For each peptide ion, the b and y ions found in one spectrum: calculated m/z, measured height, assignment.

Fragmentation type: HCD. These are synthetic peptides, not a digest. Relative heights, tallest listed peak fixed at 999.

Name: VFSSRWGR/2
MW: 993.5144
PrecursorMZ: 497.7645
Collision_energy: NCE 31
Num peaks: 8
175.119 999 y1
247.144 195 b2
374.696 142 y6++
418.220 235 y3
448.230 325 y7++
577.309 163 b5
748.385 215 y6
820.410 132 b7

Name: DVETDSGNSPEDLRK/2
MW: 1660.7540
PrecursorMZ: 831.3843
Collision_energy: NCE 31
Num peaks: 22
147.113 117 y1
215.103 819 b2
303.214 216 y2
344.145 845 b3
416.298 734 y3
445.193 310 b4
531.325 251 y4
551.778 465 y10++
560.220 148 b5
609.291 172 y11++
659.815 737 y12++
724.337 734 y13++
757.420 999 y6
773.871 289 y14++
844.452 434 y7
905.348 188 b9
958.495 176 y8
1015.517 708 y9
1102.549 556 y10
1217.576 699 y11
1318.623 616 y12
1447.666 231 y13

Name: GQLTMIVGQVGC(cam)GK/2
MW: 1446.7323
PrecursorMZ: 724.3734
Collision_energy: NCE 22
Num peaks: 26
147.113 29 y1
186.087 359 b2
204.134 97 y2
299.171 149 b3
364.165 97 y3
400.219 180 b4
421.186 233 y4
520.255 155 y5
531.260 117 b5
575.291 35 y11++
631.833 155 y12++
644.344 247 b6
648.313 114 y6
695.863 27 y13++
705.335 999 y7
743.412 250 b7
800.433 75 b8
804.403 773 y8
917.487 589 y9
928.492 67 b9
1027.560 147 b10
1048.528 383 y10
1084.582 90 b11
1149.575 496 y11
1244.613 66 b12
1262.660 157 y12

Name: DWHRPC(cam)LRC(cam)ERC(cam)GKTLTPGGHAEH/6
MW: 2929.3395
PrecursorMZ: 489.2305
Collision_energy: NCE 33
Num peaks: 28
156.077 892 y1
235.442 82 y7+++
247.111 236 y4++
269.124 11 y8+++
275.622 103 y5++
285.119 69 y2
298.140 43 b4++
302.114 54 b2
304.133 96 y6++
352.659 999 y7++
356.156 239 y3
403.183 112 y8++
439.172 36 b3
459.725 41 y9++
483.224 31 b7++
493.215 76 y4
510.249 22 y10++
550.237 108 y5
550.599 13 y15+++
561.275 18 b8++
574.296 19 y11++
595.274 28 b4
607.258 249 y6
637.959 73 b14+++
693.671 22 y18+++
704.311 166 y7
709.337 26 b16+++
743.019 32 b17+++

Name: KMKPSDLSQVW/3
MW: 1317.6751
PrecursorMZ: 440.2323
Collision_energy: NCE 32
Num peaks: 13
205.097 999 y1
260.143 141 b2
304.166 77 y2
344.178 35 b6++
388.238 95 b3
400.720 94 b7++
444.236 193 b8++
508.266 74 b9++
572.323 63 b5
687.349 145 b6
800.433 156 b7
887.466 172 b8
1015.524 193 b9

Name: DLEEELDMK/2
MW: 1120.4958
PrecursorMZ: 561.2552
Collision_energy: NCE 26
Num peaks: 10
147.113 57 y1
229.118 415 b2
278.153 158 y2
358.161 125 b3
393.180 137 y3
506.264 140 y4
616.246 33 b5
635.307 202 y5
764.349 442 y6
893.392 999 y7

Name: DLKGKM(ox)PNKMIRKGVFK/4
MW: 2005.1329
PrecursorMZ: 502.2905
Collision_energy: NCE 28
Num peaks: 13
147.113 198 y1
229.118 104 b2
294.181 40 y2
345.186 40 b6++
439.932 60 y11+++
488.944 43 y12+++
542.330 91 b5
550.650 857 y14+++
571.660 66 b15+++
593.348 999 y15+++
620.683 247 b16+++
659.395 257 y11++
689.365 38 b6